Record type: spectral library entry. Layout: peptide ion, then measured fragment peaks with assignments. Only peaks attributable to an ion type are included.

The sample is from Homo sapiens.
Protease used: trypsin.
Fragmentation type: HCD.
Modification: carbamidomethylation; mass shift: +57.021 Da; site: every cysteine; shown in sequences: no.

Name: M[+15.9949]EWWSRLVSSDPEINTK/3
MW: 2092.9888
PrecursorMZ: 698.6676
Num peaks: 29
102.06 19 immonium E
129.10 31 y1-18
130.09 21 y1-17
147.11 39 y1
159.09 42 immonium W
213.09 14 b2-64
227.10 18 int PE
248.16 13 y2
249.09 37 a2
259.07 20 b2-18
277.09 36 b2
345.18 10 y3-17
351.20 23 y6^2
362.20 29 y3
399.16 12 b3-64
446.69 34 b6^2
463.16 29 b3
475.29 18 y4
503.23 15 b7^2
677.34 21 precursor-64^3
684.36 9 y6-17
701.38 100 y6
723.39 25 y13^2
903.45 9 y8
904.45 9 y8+i
909.46 43 y15^2
990.48 39 y9
1005.47 15 b7
1089.54 10 y10
Reliability: almost certain

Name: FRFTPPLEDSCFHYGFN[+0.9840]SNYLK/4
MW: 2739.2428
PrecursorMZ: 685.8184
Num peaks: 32
102.06 18 immonium E
110.07 18 immonium H
120.08 66 immonium F
129.10 22 y1-18
130.09 16 y1-17
136.08 43 immonium Y
147.11 32 y1
183.15 18 int PL-28
211.14 11 int PL
260.20 15 y2
276.65 13 b4^2
316.17 41 b5-18^2
325.18 86 b5^2
364.70 10 b6-18^2
373.70 69 b6^2
486.25 15 b8-17^2
524.30 13 a4
534.28 14 b4-18
552.29 100 b4
622.29 10 y10^2
624.34 15 y5
819.35 16 y13^2
831.49 10 a7
859.49 16 b7
876.87 27 y14^2
932.39 16 y15-18^2
941.39 40 y15^2
943.46 21 y8
997.94 15 y16^2
1046.47 10 y17^2
1106.52 19 y9
1243.58 11 y10
Reliability: highly likely

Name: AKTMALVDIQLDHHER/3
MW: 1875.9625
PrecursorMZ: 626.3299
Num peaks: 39
110.07 14 immonium H
175.12 36 y1
183.11 16 b2-17
185.13 16 int AL
200.14 100 b2
203.08 16 int MA
205.10 23 int TM-28
233.10 31 int TM
283.18 10 b3-18
286.12 13 int TMA-18
289.64 21 y4^2
301.19 17 b3
304.13 62 int TMA
304.16 19 y2
316.17 18 int MAL
328.19 15 int LVD
417.21 17 int TMAL
441.22 36 y3
459.22 11 y7-17^2
524.27 29 y8^2
578.28 98 y4
581.79 28 y9^2
602.65 12 y15^3
616.35 12 b6
620.33 13 precursor-18^3
620.66 17 precursor-18^3+i
631.32 44 y10^2
687.86 33 y11^2
693.31 53 y5
723.38 64 y12^2
788.90 35 y13^2
806.39 65 y6
830.91 28 y14-17^2
839.42 83 y14^2
917.42 15 y7-17
934.45 69 y7
1047.53 37 y8
1162.56 77 y9
1261.63 39 y10
Reliability: almost certain

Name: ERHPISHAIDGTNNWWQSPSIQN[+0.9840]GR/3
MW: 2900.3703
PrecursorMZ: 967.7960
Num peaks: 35
110.07 31 immonium H
159.09 15 immonium W
232.14 36 y2
286.15 13 b2
347.17 8 y3
423.21 14 b3
429.22 15 b7^2
464.74 22 b8^2
475.23 15 y4
521.29 8 b9^2
578.79 22 b10^2
605.35 9 a5
633.34 20 b5
714.85 9 b13^2
715.36 10 b13^2+i
762.87 8 b14-18^2
763.37 8 b14-17^2
771.87 36 b14^2
772.39 100 y7
842.40 14 y8-17
856.41 8 b15-17^2
857.43 16 b7
859.43 62 y8
864.91 28 b15^2
928.47 12 b8
957.95 15 b16^2
962.13 22 precursor-17^3
970.46 17 y9-17
987.49 48 y9
1013.48 9 b17-17^2
1021.98 17 b17^2
1041.56 10 b9
1156.58 26 b10
1173.56 50 y10
1359.65 11 y11
Reliability: almost certain